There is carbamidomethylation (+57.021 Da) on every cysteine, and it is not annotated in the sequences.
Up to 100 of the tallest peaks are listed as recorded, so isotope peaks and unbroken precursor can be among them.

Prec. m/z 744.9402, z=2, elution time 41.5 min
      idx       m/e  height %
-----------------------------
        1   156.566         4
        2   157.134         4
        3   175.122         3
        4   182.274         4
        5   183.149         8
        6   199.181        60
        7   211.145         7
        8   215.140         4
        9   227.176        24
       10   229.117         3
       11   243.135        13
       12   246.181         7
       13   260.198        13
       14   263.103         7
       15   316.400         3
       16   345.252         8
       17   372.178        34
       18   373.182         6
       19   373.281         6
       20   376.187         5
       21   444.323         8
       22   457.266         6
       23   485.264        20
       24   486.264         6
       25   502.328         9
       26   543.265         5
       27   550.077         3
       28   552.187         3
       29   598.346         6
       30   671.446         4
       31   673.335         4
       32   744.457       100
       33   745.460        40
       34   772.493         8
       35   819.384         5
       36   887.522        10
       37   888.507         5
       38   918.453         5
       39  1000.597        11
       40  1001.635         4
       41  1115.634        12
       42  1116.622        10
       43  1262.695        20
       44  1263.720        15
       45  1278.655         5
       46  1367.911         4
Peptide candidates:
1. LIFDLDTNIVVVK (prob. 99%)
Modifications: none; Bonds covered: 9 of 12; Residues whose order the peaks leave open: N8-I9, V12-K13
Assigned peaks:
a2 199.181
b2 227.176
y11 1262.695
y10 1115.634
y9 1000.597
y8 887.522
y4 444.323
y3 345.252
y7 772.493
internal-FD 263.103
y2 246.181
internal-IFD 376.187
y6 671.446
internal-DL 229.117

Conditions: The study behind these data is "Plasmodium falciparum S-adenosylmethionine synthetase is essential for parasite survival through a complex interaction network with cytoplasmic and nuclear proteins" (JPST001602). Sample conditions: organism: Plasmodium falciparum; strain: NF54; extract: streptavidin pull-down of biotinylated proteins; method: nanoLC-MS/MS Orbitrap Exploris 480 DDA positive mode. Digested with trypsin. Fragmentation was done with HCD.